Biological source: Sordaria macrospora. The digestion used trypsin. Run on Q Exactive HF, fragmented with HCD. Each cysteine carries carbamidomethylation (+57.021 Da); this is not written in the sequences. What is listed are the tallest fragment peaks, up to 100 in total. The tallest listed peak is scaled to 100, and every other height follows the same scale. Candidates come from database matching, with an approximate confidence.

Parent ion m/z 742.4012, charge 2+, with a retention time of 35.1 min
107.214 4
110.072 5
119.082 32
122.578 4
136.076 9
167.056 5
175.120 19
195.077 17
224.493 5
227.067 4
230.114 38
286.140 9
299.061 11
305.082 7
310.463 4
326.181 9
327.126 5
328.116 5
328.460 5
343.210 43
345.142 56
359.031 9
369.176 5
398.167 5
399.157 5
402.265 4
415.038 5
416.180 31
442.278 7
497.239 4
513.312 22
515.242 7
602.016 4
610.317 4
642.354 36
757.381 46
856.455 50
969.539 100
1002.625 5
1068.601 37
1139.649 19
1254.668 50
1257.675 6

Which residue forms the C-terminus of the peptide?
It is arginine (R).

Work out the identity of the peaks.
175.120 y1
343.210 y3
442.278 y4
513.312 y5
642.354 y6
757.381 y7
856.455 y8
969.539 y9
1068.601 y10
1139.649 y11
1254.668 y12
230.114 b2
345.142 b3
416.180 b4
515.242 b5
326.181 y3-NH3
327.126 b3-H2O
328.116 b3-NH3
398.167 b4-H2O
399.157 b4-NH3
497.239 b5-H2O
610.317 b6-H2O
286.140 int. DAV

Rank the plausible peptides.
TQDAVLVDEAVPAR
Reliability: highly likely